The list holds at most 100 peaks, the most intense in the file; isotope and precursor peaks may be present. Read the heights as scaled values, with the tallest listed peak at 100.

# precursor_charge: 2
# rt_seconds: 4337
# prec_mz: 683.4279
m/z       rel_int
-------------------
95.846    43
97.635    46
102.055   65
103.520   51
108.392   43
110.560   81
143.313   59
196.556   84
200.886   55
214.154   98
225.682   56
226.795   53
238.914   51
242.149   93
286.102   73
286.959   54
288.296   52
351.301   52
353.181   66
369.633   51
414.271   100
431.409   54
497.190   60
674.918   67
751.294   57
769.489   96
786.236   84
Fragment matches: y4 at 414.271, y7 at 769.489, b2 at 242.149, b3-H2O at 353.181, a2 at 214.154, precursor-NH3++ at 674.918, E immonium at 102.055
First choice: QLELILNKPGLK
P(correct): 0.60
Lower-ranked matches: QLELLLNKPGLK, 0.30

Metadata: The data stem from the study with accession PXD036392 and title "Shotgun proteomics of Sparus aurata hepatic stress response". This sample is of Sparus aurata origin. Conditions of this sample: material: liver; trial: overcrowding; time: 54 days. The peptides result from digestion with trypsin. Mass spectrometer: Q Exactive.